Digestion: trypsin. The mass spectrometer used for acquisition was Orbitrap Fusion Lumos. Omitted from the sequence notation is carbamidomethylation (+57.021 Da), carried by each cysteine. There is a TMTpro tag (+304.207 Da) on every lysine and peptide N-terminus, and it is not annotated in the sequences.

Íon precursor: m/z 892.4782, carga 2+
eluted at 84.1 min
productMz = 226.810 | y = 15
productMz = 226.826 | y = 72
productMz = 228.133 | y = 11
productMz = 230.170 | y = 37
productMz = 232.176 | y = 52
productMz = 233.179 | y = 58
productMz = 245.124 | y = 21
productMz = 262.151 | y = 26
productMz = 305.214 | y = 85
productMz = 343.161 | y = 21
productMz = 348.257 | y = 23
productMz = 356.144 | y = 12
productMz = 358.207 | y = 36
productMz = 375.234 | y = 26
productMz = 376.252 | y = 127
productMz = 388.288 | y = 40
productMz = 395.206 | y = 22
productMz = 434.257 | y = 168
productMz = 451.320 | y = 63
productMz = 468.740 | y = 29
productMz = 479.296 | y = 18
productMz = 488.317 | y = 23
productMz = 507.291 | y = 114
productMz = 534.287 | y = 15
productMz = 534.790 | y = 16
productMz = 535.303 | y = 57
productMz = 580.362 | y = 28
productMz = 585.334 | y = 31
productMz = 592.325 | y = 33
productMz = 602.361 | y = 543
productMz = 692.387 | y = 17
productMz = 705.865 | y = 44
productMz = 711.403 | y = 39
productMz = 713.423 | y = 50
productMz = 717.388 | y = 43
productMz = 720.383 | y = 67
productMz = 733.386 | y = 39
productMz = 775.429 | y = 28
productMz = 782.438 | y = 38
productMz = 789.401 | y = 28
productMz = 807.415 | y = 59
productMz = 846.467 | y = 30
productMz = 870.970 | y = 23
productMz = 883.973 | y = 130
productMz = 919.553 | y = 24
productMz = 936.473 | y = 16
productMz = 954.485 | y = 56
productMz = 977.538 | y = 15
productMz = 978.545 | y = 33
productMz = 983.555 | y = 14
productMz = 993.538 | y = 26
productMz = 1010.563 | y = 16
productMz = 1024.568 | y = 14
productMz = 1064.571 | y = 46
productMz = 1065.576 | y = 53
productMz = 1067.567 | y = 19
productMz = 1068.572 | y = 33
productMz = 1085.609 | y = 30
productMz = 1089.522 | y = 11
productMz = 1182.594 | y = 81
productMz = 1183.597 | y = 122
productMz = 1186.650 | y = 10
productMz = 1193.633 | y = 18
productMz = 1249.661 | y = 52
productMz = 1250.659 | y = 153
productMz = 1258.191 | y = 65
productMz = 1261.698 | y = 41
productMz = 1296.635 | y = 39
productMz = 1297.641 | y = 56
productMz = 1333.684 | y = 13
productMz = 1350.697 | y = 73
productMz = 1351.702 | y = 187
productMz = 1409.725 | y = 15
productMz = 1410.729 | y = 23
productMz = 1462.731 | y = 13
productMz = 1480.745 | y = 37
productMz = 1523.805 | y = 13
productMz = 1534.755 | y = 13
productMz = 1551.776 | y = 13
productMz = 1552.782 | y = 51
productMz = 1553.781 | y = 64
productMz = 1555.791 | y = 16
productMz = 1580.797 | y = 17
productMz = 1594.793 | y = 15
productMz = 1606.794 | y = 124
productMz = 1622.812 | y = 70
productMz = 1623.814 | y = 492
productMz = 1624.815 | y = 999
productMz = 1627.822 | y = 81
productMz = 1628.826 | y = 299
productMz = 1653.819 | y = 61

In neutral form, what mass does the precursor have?
1782.942 Da, obtained as 2 × (m/z − 1.00728).

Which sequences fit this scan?
ETGQSFLDNILSR (99%)

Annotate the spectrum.
y5 (602.361) | b1 (434.257) | precursor-NH3++ (883.973) | cleaved tag (305.214) | b8 (1182.594) | y12 (1350.697) | b4 (720.383) | b5 (807.415) | b2 (535.303) | b9 M+1 (1297.641) | b6 (954.485) | y9 M+1 (1065.576) | y11 (1249.661) | y9 (1064.571) | y6 (717.388) | b9 (1296.635) | y3-NH3 (358.207) | b3 (592.325) | y5-NH3 (585.334) | b5-H2O (789.401) | y2 (262.151) | y3 (375.234) | y4 (488.317) | b10 M+1 (1410.729) | int(LDN) (343.161) | y2-NH3 (245.124) | b7 (1067.567) | a4 (692.387) | b6-H2O (936.473) | y8 (977.538) | b10 (1409.725) | y12-NH3 (1333.684)
Probably co-isolated: AMPELFKPEEIAMEK (3+), giving y1 (451.320) | b2 (507.291) | y2 (580.362) | y3 (711.403) | b4 (733.386) | y4 (782.438) | b5 (846.467) | b6 (993.538) | y6 (1024.568) | y8 (1250.659)